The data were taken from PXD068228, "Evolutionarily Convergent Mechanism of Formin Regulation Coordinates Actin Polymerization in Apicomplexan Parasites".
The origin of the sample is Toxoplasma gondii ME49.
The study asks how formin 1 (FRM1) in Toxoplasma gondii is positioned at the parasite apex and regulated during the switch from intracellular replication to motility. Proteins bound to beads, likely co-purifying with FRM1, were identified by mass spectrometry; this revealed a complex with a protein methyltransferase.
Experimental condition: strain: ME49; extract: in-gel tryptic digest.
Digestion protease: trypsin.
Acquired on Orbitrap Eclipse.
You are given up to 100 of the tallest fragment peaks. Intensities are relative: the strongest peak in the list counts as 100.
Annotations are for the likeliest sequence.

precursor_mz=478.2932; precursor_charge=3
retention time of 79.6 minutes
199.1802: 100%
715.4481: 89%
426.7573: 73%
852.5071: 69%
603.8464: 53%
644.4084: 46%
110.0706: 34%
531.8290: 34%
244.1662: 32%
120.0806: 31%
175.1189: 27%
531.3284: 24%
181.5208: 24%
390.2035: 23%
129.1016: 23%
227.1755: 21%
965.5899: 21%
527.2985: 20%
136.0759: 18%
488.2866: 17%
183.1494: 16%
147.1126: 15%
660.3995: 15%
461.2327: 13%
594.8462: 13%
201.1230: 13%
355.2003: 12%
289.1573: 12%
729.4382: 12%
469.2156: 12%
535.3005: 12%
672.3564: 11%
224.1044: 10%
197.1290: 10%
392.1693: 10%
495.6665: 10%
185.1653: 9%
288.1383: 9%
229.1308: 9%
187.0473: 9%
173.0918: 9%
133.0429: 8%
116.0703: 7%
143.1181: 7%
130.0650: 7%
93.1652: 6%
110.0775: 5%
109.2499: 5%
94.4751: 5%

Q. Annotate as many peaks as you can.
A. 175.1189: y1 +R, 531.3284: y5, 644.4084: y6 +L, 715.4481: y7 +A, 852.5071: y8 +H, 426.7573: y8++, 965.5899: y9 +L, 531.8290: y10++ +P, 603.8464: y12++ +GS, 660.3995: y13++ +I, 227.1755: b2 +LI, 229.1308: y2-NH3, 594.8462: y12-H2O++, 199.1802: a2, 173.0918: int(TA), 355.2003: int(IGSP), 110.0706: imm H

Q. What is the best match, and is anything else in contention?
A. LIGSPLHALTALAR
Confidence: 0.99
Other candidates: none in contention

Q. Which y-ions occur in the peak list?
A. y1, y5, y6, y7, y8, y9, y10, y12 and y13.

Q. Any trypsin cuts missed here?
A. None were missed.

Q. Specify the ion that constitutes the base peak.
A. The peak at m/z 199.1802 comes from a2, that is, the first 2 residues (LI), charge 1+, minus CO.